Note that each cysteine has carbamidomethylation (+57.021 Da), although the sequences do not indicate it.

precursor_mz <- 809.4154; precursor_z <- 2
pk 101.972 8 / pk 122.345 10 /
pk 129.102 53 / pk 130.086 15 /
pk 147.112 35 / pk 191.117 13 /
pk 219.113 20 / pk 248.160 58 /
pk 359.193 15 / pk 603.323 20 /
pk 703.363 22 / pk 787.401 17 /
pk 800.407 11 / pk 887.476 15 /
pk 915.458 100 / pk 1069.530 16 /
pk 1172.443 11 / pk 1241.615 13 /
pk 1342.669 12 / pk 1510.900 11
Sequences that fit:
* AFLDRPSQPTQETK (prob. 99%)
Calculated mass: 1616.8158 Da
Precursor mass error: +0.3 ppm
Source protein: Thioredoxin-interacting protein (TXNIP, Q9H3M7)
Taxon: Homo sapiens
Precursor neutral mass: 1616.816 Da
Order not fixed by the main ion series: A1-F2, L3-R5, P6-S7, P9-Q11
Labelled peaks:
pk 101.972 8 <?> / pk 122.345 10 <?> /
pk 129.102 53 <y1-H2O> / pk 130.086 15 <y1-NH3> /
pk 147.112 35 <y1> / pk 191.117 13 <a2> /
pk 219.113 20 <b2> / pk 248.160 58 <y2> /
pk 359.193 15 <y3-H2O> / pk 603.323 20 <b5> /
pk 703.363 22 <y6> / pk 787.401 17 <b7> /
pk 800.407 11 <parent-H2O^2+> / pk 887.476 15 <a8> /
pk 915.458 100 <b8> / pk 1069.530 16 <?> /
pk 1172.443 11 <?> / pk 1241.615 13 <b11> /
pk 1342.669 12 <?> / pk 1510.900 11 <?>

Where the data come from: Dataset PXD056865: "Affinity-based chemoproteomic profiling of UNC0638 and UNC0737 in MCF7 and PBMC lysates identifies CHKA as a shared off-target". Origin (species): Homo sapiens. The sample: strain: peripheral blood mononuclear cells; material: whole cell lysate; extract: affinity pull-down on immobilised UNC0965 (biotinylated UNC0638). The peptides come from proteins digested with trypsin. For these measurements the instrument was Q Exactive. Where isotope peaks gave a fragment's charge, it was converted to its singly charged m/z.